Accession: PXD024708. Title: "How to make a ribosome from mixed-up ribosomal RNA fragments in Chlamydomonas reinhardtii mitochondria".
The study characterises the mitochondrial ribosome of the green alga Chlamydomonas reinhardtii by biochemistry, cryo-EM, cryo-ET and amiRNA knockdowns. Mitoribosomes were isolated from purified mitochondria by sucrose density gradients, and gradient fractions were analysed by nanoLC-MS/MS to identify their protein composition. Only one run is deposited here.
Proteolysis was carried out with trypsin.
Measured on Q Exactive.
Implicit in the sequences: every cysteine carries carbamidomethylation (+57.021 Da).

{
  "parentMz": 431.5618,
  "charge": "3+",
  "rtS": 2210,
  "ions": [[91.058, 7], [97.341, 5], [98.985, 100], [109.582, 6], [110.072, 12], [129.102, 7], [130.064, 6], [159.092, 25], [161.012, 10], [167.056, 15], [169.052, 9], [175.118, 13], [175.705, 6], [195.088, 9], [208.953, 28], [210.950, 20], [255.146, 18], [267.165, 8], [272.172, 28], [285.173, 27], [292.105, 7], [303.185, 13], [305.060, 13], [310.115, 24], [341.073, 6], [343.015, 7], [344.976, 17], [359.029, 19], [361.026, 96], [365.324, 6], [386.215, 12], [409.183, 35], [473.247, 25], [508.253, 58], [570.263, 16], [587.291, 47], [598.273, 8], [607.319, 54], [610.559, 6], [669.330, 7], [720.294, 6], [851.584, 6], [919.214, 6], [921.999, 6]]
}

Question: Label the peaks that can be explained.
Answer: y1 +R at 175.12, y2 +P at 272.17, y3 +N at 386.22, y4 +S at 473.25, y5 +N at 587.29, b3 +DGH at 310.12, b4 +V at 409.18, b5 +V at 508.25, b6 +V at 607.32, y2-17 at 255.15, y5-17 at 570.26, y6-17 at 669.33, b3-18 at 292.11, int GH at 195.09, immonium H at 110.07

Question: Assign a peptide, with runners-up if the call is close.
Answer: DGHVVVVNSNPR
Certainty: 99%
Not ruled out: n/a

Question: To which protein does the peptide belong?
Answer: Uncharacterized protein (CHLRE_14g614950v5, A0A2K3CXL0), residues 204 to 215.

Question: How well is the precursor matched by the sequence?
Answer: theoretical_mz=431.5617; error=+0.2 ppm.